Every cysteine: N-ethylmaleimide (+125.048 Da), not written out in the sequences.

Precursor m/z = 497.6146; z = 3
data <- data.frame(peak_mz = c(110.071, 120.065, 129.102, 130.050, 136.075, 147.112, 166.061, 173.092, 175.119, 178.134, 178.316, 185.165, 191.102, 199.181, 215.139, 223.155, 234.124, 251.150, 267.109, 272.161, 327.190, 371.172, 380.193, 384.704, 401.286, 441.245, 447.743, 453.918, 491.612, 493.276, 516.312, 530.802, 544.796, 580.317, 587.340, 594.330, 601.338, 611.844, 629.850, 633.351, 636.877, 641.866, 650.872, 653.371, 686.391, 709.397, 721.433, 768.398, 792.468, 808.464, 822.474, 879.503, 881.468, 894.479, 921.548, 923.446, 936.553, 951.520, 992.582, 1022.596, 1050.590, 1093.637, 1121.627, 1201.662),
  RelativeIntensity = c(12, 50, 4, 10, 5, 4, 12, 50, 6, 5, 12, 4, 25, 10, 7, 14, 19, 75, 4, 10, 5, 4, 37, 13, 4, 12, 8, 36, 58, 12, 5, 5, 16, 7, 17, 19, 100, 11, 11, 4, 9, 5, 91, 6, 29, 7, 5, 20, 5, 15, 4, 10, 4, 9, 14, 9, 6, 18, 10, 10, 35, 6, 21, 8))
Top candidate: LHELSTGRPPLVAT (99%)
Error: -2.2 ppm; Bonds covered: 8 of 13; Peptide ends: one end was not made by the enzyme
Peak labels: y1 120.07; y2 191.10; b2 251.15; b3 380.19; b4 493.28; b8 894.48; b8^2+ 447.74; b10^2+ 544.80; b11 1201.66; b11^2+ 601.34; b12^2+ 650.87; b13^2+ 686.39; y2-H2O 173.09; y3-H2O 272.16; y8-H2O 792.47; y11-H2O 1093.64; y12-H2O^2+ 611.84; b12-H2O^2+ 641.87; a2 223.16; parent-H2O^3+ 491.61; HE internal 267.11; imm. H 110.07

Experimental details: The study covers Yarrowia lipolytica and Rhodotorula toruloides. Peptides were generated by digestion with trypsin. Fragmentation = HCD.